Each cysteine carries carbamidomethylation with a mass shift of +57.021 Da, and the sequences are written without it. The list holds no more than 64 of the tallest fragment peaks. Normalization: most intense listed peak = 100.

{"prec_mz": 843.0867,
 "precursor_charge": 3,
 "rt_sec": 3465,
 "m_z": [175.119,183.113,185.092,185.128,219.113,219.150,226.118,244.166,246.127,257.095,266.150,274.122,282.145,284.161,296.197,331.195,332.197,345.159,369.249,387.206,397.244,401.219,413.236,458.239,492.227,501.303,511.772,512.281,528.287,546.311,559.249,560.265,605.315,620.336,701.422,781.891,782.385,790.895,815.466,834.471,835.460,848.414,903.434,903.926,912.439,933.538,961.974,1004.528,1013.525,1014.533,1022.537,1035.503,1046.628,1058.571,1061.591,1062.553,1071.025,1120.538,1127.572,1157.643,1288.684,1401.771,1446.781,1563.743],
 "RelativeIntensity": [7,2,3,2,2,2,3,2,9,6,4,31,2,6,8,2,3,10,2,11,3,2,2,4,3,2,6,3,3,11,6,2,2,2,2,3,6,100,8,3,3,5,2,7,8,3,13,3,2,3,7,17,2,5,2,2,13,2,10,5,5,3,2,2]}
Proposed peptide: LCLAFVQDPQFADLFTDSQRR
Match confidence: almost certain
Calculated monoisotopic mass: 2526.2325 Da | Precursor error: +2.3 ppm | Bonds covered: 10 of 20 | Source protein: Glutathionylspermidine synthase pre-ATP-grasp-like domain-containing protein (FRAAL4660, Q0RGT4) | Residues: 293-313 | Organism: Frankia alni | Residues the ladder does not order: L1-C2, P9-D13, L14-D17, S18-R20
Peaks accounted for: 175.119 y1 +R | 546.311 y4 +SQR | 1022.537 y8 | 511.772 y8^2 | 790.895 y13^2 | 848.414 y14^2 +D | 912.439 y15^2 +Q | 961.974 y16^2 +V | 1035.503 y17^2 +F | 1071.025 y18^2 +A | 1127.572 y19^2 +L | 274.122 b2 +LC | 387.206 b3 +L | 458.239 b4 +A | 605.315 b5 +F | 1004.528 y8-H2O | 1120.538 y9-NH3 | 1563.743 y13-NH3 | 781.891 y13-H2O^2 | 782.385 y13-NH3^2 | 903.434 y15-H2O^2 | 903.926 y15-NH3^2 | 246.127 a2 | 185.128 internal LA | 219.113 internal AF | 226.118 internal PQ | 332.197 internal LAF | 345.159 internal CLA | 492.227 internal CLAF | 559.249 internal PQFAD

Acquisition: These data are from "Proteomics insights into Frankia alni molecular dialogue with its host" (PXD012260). The sample is from Frankia alni ACN14a. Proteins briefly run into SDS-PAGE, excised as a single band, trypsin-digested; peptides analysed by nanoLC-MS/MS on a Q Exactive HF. Sample details: strain: ACN14a. Proteins were proteolysed with trypsin.